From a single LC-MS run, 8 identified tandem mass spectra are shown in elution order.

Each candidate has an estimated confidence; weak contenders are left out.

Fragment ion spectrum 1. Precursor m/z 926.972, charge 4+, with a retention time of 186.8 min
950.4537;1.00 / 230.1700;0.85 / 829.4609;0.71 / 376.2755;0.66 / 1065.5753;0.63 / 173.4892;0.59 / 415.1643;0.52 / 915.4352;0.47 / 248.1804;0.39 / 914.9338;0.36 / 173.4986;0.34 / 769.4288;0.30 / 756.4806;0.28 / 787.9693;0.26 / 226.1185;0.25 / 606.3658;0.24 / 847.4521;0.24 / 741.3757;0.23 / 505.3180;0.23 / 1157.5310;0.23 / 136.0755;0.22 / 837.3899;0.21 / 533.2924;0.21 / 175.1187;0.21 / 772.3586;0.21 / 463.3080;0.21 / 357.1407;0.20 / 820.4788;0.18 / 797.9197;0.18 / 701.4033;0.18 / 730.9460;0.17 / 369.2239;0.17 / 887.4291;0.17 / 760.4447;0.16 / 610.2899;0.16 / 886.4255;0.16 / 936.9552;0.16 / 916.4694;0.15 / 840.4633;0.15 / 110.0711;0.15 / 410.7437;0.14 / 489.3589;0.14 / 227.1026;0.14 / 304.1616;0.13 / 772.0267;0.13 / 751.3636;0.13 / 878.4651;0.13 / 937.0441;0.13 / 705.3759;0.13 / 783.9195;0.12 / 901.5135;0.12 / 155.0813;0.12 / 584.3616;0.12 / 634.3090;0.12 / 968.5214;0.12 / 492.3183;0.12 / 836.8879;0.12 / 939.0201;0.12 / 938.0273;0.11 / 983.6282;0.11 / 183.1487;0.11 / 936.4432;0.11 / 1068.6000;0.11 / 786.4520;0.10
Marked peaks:
376.2755 → y1 +K[TMT6plex]
505.3180 → y2 +E
606.3658 → y3 +T
769.4288 → y4 +Y
840.4633 → y5 +A
968.5214 → y7 +GA
1065.5753 → y8 +P
533.2924 → y8++
878.4651 → b5
836.8879 → b12++
886.4255 → b13++ +V
914.9338 → b14++ +G
610.2899 → b14+++
950.4537 → b15++ +A
1157.5310 → b19++
772.0267 → b19+++
226.1185 → internal GAP
415.1643 → internal PMAD
110.0711 → Imm-H
136.0755 → Imm-Y
230.1700 → cleaved tag
772.3586 → b19+++ 13C
837.3899 → b12++ 13C
915.4352 → b14++ 13C
Interpretation: [TMT6plex]-DC[Carbamidomethyl]FIIYQGHHGDVGAPMADVILPGAAYTEK[TMT6plex] selected as M+1
Probability correct: 90%
Bonds covered: 13 of 29

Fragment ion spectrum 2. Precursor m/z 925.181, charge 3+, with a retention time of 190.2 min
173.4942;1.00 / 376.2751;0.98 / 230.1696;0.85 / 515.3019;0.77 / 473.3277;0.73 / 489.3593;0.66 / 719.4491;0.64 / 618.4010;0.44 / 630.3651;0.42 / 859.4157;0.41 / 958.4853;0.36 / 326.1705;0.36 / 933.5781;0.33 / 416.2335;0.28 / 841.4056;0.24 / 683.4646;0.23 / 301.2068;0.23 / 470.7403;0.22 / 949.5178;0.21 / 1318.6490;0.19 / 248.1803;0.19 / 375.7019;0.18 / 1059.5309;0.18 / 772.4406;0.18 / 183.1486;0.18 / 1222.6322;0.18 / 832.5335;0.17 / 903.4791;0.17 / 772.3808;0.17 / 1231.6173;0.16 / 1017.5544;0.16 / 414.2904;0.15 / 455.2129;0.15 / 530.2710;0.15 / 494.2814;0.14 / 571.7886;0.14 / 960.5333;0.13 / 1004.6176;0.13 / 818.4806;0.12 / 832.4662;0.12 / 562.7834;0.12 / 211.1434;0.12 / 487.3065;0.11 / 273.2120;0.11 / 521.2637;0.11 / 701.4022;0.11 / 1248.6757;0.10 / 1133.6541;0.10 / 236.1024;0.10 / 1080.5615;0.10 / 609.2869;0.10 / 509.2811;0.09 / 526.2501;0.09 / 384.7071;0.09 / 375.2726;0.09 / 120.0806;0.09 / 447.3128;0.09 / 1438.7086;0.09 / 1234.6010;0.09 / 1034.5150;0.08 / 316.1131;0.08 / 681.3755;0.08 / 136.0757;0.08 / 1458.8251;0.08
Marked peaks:
376.2751 → y1 +K[TMT6plex]
473.3277 → y2 +P
683.4646 → y4 +PI
494.2814 → b2 +[TMT6plex]-YT
960.5333 → b6
1017.5544 → b7 +G
136.0757 → Imm-Y
230.1696 → cleaved tag
Interpretation: [TMT6plex]-YTPLQQGPVGINVTYGGDPIPK[TMT6plex] selected as M+1
Probability correct: 85%
Bonds covered: 6 of 21
Organism: Sus scrofa

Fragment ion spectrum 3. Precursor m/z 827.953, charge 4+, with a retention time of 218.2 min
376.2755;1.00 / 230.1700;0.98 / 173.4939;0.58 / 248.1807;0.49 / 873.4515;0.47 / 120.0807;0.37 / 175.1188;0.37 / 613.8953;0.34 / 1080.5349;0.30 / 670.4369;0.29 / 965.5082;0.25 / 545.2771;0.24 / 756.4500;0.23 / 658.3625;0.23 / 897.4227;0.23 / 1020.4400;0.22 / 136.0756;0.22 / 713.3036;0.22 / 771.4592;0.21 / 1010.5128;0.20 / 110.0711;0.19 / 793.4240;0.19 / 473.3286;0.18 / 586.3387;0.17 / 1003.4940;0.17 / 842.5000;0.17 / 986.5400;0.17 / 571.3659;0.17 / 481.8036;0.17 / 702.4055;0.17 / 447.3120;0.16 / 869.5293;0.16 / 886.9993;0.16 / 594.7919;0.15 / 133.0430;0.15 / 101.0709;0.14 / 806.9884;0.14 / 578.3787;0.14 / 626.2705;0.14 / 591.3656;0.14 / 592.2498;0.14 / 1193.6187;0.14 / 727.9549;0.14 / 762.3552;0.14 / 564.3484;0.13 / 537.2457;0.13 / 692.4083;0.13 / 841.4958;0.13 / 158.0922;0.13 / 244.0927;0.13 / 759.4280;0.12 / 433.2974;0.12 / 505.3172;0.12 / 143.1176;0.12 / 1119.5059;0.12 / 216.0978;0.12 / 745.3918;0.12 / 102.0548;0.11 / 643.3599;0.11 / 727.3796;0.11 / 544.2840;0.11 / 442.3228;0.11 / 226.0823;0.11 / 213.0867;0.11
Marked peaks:
175.1188 → y1 +R
626.2705 → y4 +C[Carbamidomethyl]QY
713.3036 → y5 +S
897.4227 → y7 +AI
1010.5128 → y8 +L
578.3787 → b7++
613.8953 → b8++ +A
670.4369 → b9++ +I
727.9549 → b10++ +N[Deamidated]
806.9884 → b12++ +GT
886.9993 → b13++ +C[Carbamidomethyl]
158.0922 → y1-NH3
101.0709 → Imm-Q
102.0548 → Imm-E
133.0430 → Imm-C(cam)
136.0756 → Imm-Y
230.1700 → cleaved tag
Interpretation: [TMT6plex]-STK[TMT6plex]PIVAAIN[Deamidated]GTC[Carbamidomethyl]LGGGLELAISC[Carbamidomethyl]QYR
Probability correct: 85%
Not ruled out: [TMT6plex]-STK[TMT6plex]PIVAAINGTC[Carbamidomethyl]LGGGLELAISC[Carbamidomethyl]QYR selected as M+1 5%
Bonds covered: 11 of 26

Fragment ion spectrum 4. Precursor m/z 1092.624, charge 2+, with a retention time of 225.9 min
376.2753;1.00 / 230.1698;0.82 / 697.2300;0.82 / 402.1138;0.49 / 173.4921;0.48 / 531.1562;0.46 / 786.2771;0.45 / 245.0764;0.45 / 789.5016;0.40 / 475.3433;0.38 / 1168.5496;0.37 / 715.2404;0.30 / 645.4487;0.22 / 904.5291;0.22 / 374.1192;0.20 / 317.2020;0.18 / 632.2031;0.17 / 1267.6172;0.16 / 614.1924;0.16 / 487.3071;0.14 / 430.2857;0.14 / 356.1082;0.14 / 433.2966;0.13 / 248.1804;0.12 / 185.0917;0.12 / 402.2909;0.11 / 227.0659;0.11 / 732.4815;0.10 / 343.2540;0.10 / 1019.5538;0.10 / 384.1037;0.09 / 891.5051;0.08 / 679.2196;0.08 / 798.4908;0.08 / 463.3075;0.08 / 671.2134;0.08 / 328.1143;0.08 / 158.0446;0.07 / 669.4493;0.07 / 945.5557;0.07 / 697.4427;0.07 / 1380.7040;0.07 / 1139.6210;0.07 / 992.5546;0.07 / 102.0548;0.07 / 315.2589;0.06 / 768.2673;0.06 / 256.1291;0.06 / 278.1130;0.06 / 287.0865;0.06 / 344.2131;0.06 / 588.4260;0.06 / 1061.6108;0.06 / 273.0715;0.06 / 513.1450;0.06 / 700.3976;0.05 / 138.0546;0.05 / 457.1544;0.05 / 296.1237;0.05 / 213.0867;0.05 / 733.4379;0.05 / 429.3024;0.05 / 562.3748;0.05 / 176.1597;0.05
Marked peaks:
376.2753 → y1 +K[TMT6plex]
463.3075 → y2 +S
562.3748 → y3 +V
733.4379 → y5 +GN
891.5051 → y7 +GT
992.5546 → y8 +T
1139.6210 → y9 +F
317.2020 → b1 +[TMT6plex]-S
430.2857 → b2 +I
487.3071 → b3 +G
697.4427 → b5 +PL
798.4908 → b6 +T
945.5557 → b7 +F
402.2909 → a2
669.4493 → a5
230.1698 → cleaved tag
Interpretation: [TMT6plex]-SIGPLTFVFTGTGNVSK[TMT6plex] selected as M+1
Probability correct: 99%
Bonds covered: 13 of 16

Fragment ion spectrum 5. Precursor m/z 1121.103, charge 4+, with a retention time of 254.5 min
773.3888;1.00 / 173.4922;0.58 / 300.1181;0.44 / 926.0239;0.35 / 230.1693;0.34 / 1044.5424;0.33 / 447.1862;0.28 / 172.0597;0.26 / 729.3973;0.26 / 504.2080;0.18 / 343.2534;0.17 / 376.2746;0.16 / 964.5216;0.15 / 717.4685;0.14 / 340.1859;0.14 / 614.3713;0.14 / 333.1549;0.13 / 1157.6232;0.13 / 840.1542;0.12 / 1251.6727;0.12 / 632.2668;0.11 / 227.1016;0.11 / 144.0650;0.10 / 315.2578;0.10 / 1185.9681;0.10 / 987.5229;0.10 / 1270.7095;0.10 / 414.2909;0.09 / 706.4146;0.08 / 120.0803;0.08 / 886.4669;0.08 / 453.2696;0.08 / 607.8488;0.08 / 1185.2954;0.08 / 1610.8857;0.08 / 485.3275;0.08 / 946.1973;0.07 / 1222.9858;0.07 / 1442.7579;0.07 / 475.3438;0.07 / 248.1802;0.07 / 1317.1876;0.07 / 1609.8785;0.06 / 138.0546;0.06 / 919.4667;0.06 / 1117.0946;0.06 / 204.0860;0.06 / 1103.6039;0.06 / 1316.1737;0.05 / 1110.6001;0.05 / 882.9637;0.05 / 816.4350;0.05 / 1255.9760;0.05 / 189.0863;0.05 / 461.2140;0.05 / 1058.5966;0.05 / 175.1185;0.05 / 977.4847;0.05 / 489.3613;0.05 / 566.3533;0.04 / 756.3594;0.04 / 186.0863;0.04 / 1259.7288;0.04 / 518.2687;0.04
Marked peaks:
376.2746 → y1 +K[TMT6plex]
475.3438 → y2 +V
717.4685 → y4 +LE
1058.5966 → y7 +PED
607.8488 → y8++ +R
926.0239 → y14++
1259.7288 → y20++
840.1542 → y20+++
1251.6727 → y32+++
343.2534 → b1 +[TMT6plex]-I
414.2909 → b2 +A
485.3275 → b3 +A
614.3713 → b4 +E
729.3973 → b5 +N[Deamidated]
816.4350 → b6 +S
1316.1737 → b23++
315.2578 → a1
120.0803 → Imm-F
230.1693 → cleaved tag
Interpretation: [TMT6plex]-IAAEN[Deamidated]SIGMGPFVETTDALVIRDPITVPERPEDLEVK[TMT6plex]
Probability correct: 90%
Bonds covered: 13 of 36

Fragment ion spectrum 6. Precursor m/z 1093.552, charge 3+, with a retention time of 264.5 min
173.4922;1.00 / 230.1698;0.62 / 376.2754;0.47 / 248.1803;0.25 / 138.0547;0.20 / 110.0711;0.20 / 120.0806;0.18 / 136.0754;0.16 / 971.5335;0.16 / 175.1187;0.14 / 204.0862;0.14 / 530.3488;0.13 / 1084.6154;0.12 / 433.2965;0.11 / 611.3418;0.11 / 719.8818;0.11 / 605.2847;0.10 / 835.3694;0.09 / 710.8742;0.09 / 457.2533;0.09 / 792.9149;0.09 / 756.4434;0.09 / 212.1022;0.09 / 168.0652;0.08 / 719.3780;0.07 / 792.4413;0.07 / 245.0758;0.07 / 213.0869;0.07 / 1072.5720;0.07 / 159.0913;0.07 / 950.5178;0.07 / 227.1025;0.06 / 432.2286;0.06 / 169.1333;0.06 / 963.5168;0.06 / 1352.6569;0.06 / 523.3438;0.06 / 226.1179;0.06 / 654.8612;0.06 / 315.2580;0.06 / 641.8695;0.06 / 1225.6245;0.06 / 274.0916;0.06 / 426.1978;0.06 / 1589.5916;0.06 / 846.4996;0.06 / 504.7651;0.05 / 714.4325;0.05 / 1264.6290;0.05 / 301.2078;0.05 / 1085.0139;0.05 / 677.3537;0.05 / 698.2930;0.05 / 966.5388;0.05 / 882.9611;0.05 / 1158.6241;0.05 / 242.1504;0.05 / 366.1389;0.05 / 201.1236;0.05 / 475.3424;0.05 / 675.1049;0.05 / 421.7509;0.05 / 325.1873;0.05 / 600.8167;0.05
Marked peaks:
175.1187 → y1 +R
677.3537 → y6
714.4325 → b5
971.5335 → b7 +QE
1084.6154 → b8 +L
611.3418 → b9++ +H
654.8612 → b10++ +S
719.3780 → b11++ +E
792.9149 → b12++ +F
963.5168 → b15++ +IEV
710.8742 → b11-NH3++
110.0711 → Imm-H
120.0806 → Imm-F
159.0913 → Imm-W
230.1698 → cleaved tag
719.8818 → b11++ 13C
Interpretation: [TMT6plex]-VNTLGQELHSEFIEVM[Oxidation]NEVWSSSQIR selected as M+1
Probability correct: 85%
Bonds covered: 10 of 25

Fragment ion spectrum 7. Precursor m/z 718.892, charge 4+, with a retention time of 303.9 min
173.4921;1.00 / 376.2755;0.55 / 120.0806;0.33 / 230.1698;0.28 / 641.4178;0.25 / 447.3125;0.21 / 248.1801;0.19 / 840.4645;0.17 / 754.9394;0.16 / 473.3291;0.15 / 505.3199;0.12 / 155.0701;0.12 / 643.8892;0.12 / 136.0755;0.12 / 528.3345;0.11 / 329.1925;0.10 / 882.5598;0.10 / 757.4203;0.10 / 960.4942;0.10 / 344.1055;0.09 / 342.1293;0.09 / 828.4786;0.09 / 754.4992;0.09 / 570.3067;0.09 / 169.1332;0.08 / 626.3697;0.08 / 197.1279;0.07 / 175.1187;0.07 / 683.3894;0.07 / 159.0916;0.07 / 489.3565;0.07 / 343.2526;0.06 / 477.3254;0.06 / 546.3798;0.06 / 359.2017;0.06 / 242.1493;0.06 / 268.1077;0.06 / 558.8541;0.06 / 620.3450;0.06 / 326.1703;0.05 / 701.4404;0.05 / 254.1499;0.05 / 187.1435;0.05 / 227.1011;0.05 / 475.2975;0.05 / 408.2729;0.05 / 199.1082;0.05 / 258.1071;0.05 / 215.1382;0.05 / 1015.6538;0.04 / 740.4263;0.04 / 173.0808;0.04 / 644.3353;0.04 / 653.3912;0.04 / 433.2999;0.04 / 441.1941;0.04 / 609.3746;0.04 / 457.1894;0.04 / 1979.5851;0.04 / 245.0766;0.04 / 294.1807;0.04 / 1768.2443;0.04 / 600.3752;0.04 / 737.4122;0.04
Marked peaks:
376.2755 → y1 +K[TMT6plex]
505.3199 → y2 +E
620.3450 → y3 +D
359.2017 → y4++ +P
528.3345 → b3 +[TMT6plex]-QLG
641.4178 → b4 +I
754.4992 → b5 +I
882.5598 → b6 +Q
326.1703 → internal LDP
342.1293 → internal DPE
441.1941 → internal PEDV
120.0806 → Imm-F
230.1698 → cleaved tag
Interpretation: [TMT6plex]-QLGIIQLLDPEDVFTENPDEK[TMT6plex] selected as M+1
Probability correct: 90%
Bonds covered: 8 of 20

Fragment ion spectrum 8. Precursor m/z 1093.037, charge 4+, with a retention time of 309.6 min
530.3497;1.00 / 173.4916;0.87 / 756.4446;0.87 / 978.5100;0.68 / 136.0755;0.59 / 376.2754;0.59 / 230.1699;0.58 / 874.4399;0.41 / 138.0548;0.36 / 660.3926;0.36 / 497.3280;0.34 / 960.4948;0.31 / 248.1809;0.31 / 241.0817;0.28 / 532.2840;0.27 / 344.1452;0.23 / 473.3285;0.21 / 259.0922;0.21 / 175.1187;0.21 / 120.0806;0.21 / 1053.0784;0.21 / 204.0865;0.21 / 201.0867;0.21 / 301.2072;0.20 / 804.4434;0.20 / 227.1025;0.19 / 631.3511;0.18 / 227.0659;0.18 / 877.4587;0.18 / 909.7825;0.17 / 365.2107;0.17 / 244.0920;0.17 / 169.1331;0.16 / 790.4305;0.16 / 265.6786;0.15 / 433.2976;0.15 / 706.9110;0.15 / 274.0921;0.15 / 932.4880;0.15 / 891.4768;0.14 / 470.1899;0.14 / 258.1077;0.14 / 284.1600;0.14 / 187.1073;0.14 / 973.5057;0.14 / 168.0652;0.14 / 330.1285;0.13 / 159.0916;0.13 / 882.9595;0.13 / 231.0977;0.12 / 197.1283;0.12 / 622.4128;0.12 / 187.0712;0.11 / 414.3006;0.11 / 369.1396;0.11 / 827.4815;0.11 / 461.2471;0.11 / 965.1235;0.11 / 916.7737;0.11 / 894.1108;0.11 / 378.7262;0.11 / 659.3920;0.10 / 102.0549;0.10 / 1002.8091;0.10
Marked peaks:
175.1187 → y1 +R
461.2471 → y4 +TAN
532.2840 → y5 +A
631.3511 → y6 +V
874.4399 → y8 +NE
973.5057 → y9 +V
301.2072 → b1 +[TMT6plex]-A
497.3280 → b3 +PV
660.3926 → b4 +Y
804.4434 → b6 +SG
891.4768 → b7 +S
978.5100 → b8 +S
960.4948 → b8-H2O
284.1600 → internal SPV
102.0549 → Imm-E
120.0806 → Imm-F
136.0755 → Imm-Y
159.0916 → Imm-W
230.1699 → cleaved tag
Interpretation: [TMT6plex]-APVYSGSSPVSGYFVDFK[TMT6plex]EEDSGEWNTVNEVATANR selected as M+2
Probability correct: 90%
Bonds covered: 12 of 35

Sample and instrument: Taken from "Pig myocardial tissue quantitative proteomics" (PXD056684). The sample was obtained from Sus scrofa domesticus. The sample: strain: Large White; material: myocardial tissue. The sample was digested using trypsin. Instrument: Orbitrap Fusion; fragmentation: HCD.